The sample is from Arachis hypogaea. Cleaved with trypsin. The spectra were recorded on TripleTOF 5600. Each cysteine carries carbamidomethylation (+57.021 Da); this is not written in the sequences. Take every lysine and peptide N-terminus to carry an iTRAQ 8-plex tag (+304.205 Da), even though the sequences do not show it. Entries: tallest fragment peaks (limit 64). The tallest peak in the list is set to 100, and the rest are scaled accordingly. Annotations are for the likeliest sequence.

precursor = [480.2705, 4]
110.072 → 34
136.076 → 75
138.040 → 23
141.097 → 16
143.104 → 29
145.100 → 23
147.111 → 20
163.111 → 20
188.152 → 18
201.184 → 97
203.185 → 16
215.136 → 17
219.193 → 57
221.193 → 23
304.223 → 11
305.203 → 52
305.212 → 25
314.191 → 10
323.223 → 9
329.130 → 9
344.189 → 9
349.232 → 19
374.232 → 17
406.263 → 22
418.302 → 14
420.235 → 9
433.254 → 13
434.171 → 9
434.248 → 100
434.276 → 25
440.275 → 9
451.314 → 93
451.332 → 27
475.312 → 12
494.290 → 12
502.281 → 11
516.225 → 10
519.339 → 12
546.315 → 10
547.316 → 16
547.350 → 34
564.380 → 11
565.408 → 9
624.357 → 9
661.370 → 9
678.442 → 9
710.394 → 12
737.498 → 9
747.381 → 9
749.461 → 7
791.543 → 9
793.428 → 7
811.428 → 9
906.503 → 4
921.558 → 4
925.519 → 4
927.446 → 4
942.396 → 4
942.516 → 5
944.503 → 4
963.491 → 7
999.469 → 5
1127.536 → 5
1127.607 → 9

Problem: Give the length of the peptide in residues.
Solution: Length: 11 residues.

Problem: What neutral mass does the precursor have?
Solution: The calculation (m/z − 1.00728) × 4 returns 1917.053 Da.

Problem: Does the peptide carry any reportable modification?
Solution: The answer is no.

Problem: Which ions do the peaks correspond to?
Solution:
Imm-Y	136.076
cleaved tag	305.212
a1	406.263
b1	434.248
y1-NH3	434.276
y1	451.314
a2	519.339
b2	547.350
y2	564.380
y3	678.442
b3	710.394
y4	791.543
b4-H2O	793.428
b4	811.428
b5	925.519
b7	1127.536

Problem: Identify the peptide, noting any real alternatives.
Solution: EIYTNSDLNIK
Estimated confidence: confident